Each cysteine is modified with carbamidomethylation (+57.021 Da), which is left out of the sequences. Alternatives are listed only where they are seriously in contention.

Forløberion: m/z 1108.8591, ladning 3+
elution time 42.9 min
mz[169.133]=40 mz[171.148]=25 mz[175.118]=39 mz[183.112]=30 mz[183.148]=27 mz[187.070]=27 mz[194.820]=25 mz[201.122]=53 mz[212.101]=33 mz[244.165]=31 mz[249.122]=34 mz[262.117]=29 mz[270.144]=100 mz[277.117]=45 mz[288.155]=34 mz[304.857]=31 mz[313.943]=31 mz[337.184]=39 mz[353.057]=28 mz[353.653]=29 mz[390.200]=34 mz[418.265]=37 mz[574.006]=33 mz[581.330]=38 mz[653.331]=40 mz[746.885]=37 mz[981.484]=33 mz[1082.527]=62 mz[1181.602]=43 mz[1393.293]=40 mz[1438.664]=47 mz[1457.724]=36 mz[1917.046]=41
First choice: TSVVDM(ox)NEGTSGGFKEVIFEVTGEDVYGTLK
Confidence: weak
Fragment assignments: 201.122 is y4-NH3++, 262.117 is int GGF, 270.144 is b3-H2O, 288.155 is b3, 390.200 is int IFE, 418.265 is y4, 581.330 is y5, 981.484 is y9, 1082.527 is y10, 1181.602 is y11, 1457.724 is y13

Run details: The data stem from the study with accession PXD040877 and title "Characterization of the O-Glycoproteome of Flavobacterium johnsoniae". The sample under study is from Flavobacterium johnsoniae UW101. Conditions of this sample: strain: UW101; material: soluble fraction; extract: SDS-PAGE gel bands, trypsin digest. The digesting enzyme was trypsin. Instrument used: Orbitrap Fusion Lumos.